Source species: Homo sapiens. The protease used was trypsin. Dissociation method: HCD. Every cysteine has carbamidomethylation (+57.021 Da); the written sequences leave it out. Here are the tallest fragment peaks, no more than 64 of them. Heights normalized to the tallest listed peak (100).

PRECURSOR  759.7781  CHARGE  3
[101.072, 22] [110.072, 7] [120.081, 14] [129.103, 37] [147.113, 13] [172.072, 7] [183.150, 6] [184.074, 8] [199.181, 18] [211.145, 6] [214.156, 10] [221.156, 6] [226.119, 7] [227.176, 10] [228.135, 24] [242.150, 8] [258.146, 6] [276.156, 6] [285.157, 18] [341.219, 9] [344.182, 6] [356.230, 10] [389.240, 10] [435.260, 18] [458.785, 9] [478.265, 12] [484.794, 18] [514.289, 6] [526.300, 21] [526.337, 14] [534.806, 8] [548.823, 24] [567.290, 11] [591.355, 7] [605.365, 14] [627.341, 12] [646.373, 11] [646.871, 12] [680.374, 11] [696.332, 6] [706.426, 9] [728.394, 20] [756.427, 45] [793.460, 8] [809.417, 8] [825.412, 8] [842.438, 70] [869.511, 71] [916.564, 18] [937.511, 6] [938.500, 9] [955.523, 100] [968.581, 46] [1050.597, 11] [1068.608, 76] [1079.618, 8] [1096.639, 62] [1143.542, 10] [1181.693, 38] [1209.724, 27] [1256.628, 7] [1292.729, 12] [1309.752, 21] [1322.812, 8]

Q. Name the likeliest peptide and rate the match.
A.
  KNIGLTELVQIIINTTHLEK [0.99]

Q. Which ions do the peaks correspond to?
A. Imm-Q = 101.072 | Imm-H = 110.072 | y1-H2O = 129.103 | y1 = 147.113 | internal II-CO = 199.181 | internal QI-CO = 214.156 | b2-NH3 = 226.119 | internal II = 227.176 | internal NI = 228.135 | internal QI = 242.150 | y2-H2O = 258.146 | y2 = 276.156 | internal NIG = 285.157 | internal LVQ = 341.219 | internal LTE = 344.182 | b3 = 356.230 | y3 = 389.240 | b8++ = 435.260 | y8++ = 478.265 | b9++ = 484.794 | y4 = 526.300 | b5 = 526.337 | y9++ = 534.806 | b10++ = 548.823 | y10++ = 591.355 | b11++ = 605.365 | y11-H2O++ = 646.373 | y11-NH3++ = 646.871 | y6 = 728.394 | b7 = 756.427 | y7-NH3 = 825.412 | y7 = 842.438 | b8 = 869.511 | y8-H2O = 937.511 | y8-NH3 = 938.500 | y8 = 955.523 | b9 = 968.581 | y9-H2O = 1050.597 | y9 = 1068.608 | b10-NH3 = 1079.618 | b10 = 1096.639 | y10 = 1181.693 | b11 = 1209.724 | y11-NH3 = 1292.729 | y11 = 1309.752 | b12 = 1322.812